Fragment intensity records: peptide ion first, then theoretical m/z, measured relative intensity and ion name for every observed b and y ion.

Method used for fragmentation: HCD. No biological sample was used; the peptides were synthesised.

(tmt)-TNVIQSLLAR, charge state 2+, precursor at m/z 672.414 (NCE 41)
```text
(175.119,100) (y1)
(246.156,16) (y2)
(331.218,30) (b1)
(359.240,10) (y3)
(445.261,49) (b2)
(472.324,9) (y4)
(544.329,88) (b3)
(559.356,15) (y5)
(657.413,76) (b4)
(687.415,20) (y6)
(785.472,36) (b5)
(800.499,26) (y7)
(872.504,52) (b6)
(899.567,13) (y8)
(985.588,22) (b7)
(1013.610,30) (y9)
(1098.672,8) (b8)
```

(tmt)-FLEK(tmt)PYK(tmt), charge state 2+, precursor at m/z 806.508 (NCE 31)
```text
(376.276,21) (y1)
(377.239,37) (b1)
(488.815,10) (b4^2)
(490.323,24) (b2)
(497.328,45) (y4^2)
(539.339,3) (y2)
(561.850,10) (y5^2)
(618.392,27) (y6^2)
(618.873,19) (b6^2)
(619.365,43) (b3)
(636.392,100) (y3)
(976.623,75) (b4)
(993.650,46) (y4)
(1122.692,26) (y5)
(1235.776,33) (y6)
```

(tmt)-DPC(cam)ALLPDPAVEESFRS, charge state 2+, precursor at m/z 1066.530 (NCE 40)
```text
(262.151,4) (y2)
(345.197,98) (b1)
(409.219,7) (y3)
(496.251,15) (y4)
(602.281,17) (b3)
(625.294,13) (y5)
(673.318,38) (b4)
(754.337,3) (y6)
(786.402,33) (b5)
(853.405,2) (y7)
(899.486,18) (b6)
(924.442,1) (y8)
(1021.495,100) (y9)
(1111.566,9) (b8)
(1136.522,1) (y10)
(1233.575,9) (y11)
(1346.659,2) (y12)
(1459.743,1) (y13)
(1787.863,4) (y16)
```

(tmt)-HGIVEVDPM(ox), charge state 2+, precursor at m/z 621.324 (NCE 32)
```text
(166.053,13) (y1)
(263.106,100) (y2)
(318.705,2) (b4^2)
(367.229,9) (b1)
(378.133,9) (y3)
(383.226,6) (b5^2)
(424.251,6) (b2)
(490.274,4) (b7^2)
(537.335,18) (b3)
(636.403,15) (b4)
(765.446,32) (b5)
(864.514,16) (b6)
(979.541,95) (b7)
```

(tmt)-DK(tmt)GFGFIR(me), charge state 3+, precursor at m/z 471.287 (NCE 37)
```text
(189.135,100) (y1)
(302.219,3) (y2)
(345.197,27) (b1)
(351.731,7) (b2^2)
(380.242,9) (b3^2)
(449.287,2) (y3)
(453.776,8) (b4^2)
(482.287,54) (b5^2)
(506.309,12) (y4)
(534.332,28) (y7^2)
(555.821,49) (b6^2)
(612.363,11) (b7^2)
(653.377,4) (y5)
(710.398,8) (y6)
(1110.635,2) (b6)
```

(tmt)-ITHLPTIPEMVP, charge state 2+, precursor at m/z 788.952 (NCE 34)
```text
(116.071,9) (y1)
(215.139,6) (y2)
(343.254,2) (b1)
(444.302,4) (b2)
(446.776,29) (b6^2)
(503.318,38) (b7^2)
(551.845,3) (b8^2)
(572.275,4) (y5)
(581.361,28) (b3)
(616.366,100) (b9^2)
(681.886,40) (b10^2)
(694.445,78) (b4)
(731.420,11) (b11^2)
(791.498,1) (b5)
(892.545,14) (b6)
(1005.629,46) (b7)
(1231.725,4) (b9)
(1362.765,3) (b10)
```

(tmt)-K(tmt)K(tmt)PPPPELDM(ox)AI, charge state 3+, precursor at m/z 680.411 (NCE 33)
```text
(132.102,9) (y1)
(203.139,18) (y2)
(350.174,9) (y3)
(472.847,42) (b2^2)
(521.373,9) (b3^2)
(587.428,4) (b1)
(731.473,67) (b7^2)
(788.016,27) (b8^2)
(845.529,100) (b9^2)
(919.047,16) (b10^2)
(944.686,7) (b2)
(954.565,7) (b11^2)
```

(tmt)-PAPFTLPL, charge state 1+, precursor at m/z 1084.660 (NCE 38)
```text
(229.155,14) (y2)
(327.223,6) (b1)
(398.260,100) (b2)
(495.313,5) (b3)
(642.381,22) (b4)
(743.429,33) (b5)
(856.513,5) (b6)
```

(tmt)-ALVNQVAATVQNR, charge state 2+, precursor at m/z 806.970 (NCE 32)
```text
(175.119,31) (y1)
(289.162,8) (y2)
(301.207,94) (b1)
(414.291,100) (b2)
(417.220,11) (y3)
(513.360,66) (b3)
(516.289,10) (y4)
(617.337,12) (y5)
(627.403,29) (b4)
(688.374,18) (y6)
(755.461,48) (b5)
(759.411,43) (y7)
(854.530,31) (b6)
(858.479,26) (y8)
(925.567,21) (b7)
(986.538,18) (y9)
(996.604,15) (b8)
(1097.652,10) (b9)
(1100.581,54) (y10)
(1196.720,3) (b10)
(1199.649,33) (y11)
(1312.733,28) (y12)
(1324.779,3) (b11)
(1438.822,7) (b12)
```

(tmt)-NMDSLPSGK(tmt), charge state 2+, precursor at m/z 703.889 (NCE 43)
```text
(344.213,62) (b1)
(376.276,18) (y1)
(433.297,24) (y2)
(475.254,17) (b2)
(520.329,15) (y3)
(590.281,100) (b3)
(617.382,96) (y4)
(677.313,60) (b4)
(730.466,8) (y5)
(790.397,18) (b5)
(817.498,10) (y6)
(887.449,1) (b6)
(932.525,3) (y7)
(974.481,1) (b7)
(1063.566,2) (y8)
```

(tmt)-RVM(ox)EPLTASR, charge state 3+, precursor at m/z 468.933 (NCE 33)
```text
(175.119,50) (y1)
(322.690,38) (y6^2)
(333.188,25) (y3)
(381.212,50) (b4^2)
(434.236,75) (y4)
(486.281,12) (b6^2)
(536.805,25) (b7^2)
(547.320,25) (y5)
(572.323,25) (b8^2)
(615.839,25) (b9^2)
(644.373,100) (y6)
```

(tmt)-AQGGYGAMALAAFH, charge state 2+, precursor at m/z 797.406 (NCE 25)
```text
(156.077,100) (y1)
(301.207,5) (b1)
(303.145,53) (y2)
(374.182,23) (y3)
(429.266,4) (b2)
(445.219,15) (y4)
(486.287,1) (b3)
(543.309,2) (b4)
(558.303,5) (y5)
(629.341,3) (y6)
(706.372,3) (b5)
(760.381,1) (y7)
(763.394,2) (b6)
(834.431,7) (b7)
(965.471,5) (b8)
(1036.508,11) (b9)
(1149.592,8) (b10)
(1220.630,11) (b11)
(1291.667,16) (b12)
(1438.735,13) (b13)
```